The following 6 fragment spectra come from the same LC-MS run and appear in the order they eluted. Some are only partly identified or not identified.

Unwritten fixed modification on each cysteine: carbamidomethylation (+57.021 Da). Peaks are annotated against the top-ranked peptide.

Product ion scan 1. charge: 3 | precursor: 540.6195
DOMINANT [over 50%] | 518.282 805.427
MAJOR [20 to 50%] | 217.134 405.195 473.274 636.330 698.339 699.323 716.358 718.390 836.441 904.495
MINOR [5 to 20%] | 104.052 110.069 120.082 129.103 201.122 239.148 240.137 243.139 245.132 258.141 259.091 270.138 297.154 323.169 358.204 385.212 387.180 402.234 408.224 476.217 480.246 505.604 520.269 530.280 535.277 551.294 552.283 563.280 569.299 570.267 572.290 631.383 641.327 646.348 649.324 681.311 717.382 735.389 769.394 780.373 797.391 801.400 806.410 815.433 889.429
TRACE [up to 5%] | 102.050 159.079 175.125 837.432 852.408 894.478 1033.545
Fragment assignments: -
Ranked matches: unassigned

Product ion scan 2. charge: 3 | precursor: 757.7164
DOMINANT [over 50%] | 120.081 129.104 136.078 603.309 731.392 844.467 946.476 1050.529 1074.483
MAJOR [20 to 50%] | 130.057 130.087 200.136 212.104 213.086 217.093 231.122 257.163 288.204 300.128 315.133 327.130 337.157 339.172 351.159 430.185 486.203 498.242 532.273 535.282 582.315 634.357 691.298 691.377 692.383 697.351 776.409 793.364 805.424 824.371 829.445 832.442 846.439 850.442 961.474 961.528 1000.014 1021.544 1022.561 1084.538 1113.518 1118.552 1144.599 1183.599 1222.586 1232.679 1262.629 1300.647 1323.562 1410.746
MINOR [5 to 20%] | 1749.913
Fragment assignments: -
Ranked matches: no reliable match

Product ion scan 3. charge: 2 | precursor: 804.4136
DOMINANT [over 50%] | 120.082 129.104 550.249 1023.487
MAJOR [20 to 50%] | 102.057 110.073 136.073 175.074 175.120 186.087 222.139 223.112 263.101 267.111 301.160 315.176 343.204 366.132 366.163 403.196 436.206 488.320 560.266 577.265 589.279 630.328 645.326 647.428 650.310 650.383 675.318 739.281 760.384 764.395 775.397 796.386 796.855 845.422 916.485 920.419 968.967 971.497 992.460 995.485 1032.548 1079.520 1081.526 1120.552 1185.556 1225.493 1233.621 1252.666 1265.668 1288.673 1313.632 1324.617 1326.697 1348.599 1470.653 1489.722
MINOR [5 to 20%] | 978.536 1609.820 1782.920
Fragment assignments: -
Ranked matches: unassigned

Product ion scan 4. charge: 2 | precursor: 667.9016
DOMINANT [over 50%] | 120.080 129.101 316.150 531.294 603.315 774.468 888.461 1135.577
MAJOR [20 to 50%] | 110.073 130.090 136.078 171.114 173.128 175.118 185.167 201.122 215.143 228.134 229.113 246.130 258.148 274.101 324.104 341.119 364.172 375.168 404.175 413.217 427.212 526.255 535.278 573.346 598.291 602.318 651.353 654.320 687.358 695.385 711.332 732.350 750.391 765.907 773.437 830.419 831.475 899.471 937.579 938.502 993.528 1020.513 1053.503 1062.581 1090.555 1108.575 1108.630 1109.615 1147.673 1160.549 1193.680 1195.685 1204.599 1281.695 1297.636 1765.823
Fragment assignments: -
Ranked matches: none found

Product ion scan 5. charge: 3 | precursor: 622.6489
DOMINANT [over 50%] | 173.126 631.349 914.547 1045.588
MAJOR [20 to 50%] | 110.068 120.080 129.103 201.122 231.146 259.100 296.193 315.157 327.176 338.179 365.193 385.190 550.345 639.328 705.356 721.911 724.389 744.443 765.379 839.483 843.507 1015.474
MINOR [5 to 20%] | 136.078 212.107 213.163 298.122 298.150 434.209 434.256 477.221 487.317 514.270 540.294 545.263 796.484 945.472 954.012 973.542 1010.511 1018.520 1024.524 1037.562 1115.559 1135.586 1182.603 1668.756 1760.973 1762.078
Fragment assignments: -
Ranked matches: no reliable match

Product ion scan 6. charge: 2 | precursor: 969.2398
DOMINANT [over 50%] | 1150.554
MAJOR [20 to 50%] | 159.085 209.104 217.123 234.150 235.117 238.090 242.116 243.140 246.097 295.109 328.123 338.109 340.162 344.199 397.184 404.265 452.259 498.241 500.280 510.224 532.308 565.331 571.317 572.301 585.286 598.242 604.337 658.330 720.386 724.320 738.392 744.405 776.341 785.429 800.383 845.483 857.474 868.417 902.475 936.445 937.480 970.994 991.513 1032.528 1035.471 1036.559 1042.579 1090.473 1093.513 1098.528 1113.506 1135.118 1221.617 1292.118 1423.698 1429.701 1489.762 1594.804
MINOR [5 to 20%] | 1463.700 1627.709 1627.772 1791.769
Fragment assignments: -
Ranked matches: not identified

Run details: This one is from Cyprinus carpio. Mucus solubilized in urea/thiourea/CHAPS lysis buffer, sonicated; 1D SDS-PAGE, silver staining, in-gel trypsin digestion; nano-LC on a 25 cm PepMap C18 column, TripleTOF 5600+ with IDA library runs and SWATH quantification. Experimental condition: material: skin mucus; treatment: Ichthyophthirius multifiliis exposure by cohabitation; time: 9 days post-exposure; group: exposed 9 days. The sample was digested using trypsin. Acquisition was done on TripleTOF 5600.